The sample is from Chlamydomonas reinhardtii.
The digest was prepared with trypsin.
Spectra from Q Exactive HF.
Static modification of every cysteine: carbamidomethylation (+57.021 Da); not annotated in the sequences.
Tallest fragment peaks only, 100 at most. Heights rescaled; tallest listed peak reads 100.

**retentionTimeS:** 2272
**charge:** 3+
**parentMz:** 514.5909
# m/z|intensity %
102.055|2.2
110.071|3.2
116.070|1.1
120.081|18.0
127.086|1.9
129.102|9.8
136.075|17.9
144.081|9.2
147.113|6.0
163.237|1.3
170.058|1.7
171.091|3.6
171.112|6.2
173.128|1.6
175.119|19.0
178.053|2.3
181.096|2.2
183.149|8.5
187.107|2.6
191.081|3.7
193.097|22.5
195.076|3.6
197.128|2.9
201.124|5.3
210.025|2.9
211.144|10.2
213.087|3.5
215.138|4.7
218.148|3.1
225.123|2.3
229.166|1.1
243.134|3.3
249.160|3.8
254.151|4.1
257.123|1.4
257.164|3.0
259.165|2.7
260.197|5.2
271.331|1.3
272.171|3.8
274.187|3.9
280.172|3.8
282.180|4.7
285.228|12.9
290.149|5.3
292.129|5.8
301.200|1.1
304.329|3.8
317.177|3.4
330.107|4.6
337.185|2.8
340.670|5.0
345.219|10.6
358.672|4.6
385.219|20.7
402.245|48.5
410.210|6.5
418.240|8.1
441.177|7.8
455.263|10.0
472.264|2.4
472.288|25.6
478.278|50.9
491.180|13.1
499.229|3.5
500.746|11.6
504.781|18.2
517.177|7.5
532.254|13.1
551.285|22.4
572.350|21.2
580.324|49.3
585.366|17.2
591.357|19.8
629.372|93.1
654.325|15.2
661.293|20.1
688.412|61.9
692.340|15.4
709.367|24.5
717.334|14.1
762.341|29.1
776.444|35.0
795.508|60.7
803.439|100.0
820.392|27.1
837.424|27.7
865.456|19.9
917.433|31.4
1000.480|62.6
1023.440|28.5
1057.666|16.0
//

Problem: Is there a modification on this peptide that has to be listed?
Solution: No reportable modification.

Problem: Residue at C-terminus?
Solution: R = arginine.

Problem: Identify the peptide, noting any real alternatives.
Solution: GLEELYQQYKDR
Estimated probability: 0.99

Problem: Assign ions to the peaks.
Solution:
* 175.119 = y(1)
* 290.149 = y(2)
* 418.240 = y(3)
* 709.367 = y(5)
* 837.424 = y(6)
* 1000.480 = y(7)
* 500.746 = y(7)++
* 171.112 = b(2)
* 692.340 = y(5)-NH3
* 820.392 = y(6)-NH3
* 410.210 = y(6)-H2O++
* 102.055 = immonium E
* 136.075 = immonium Y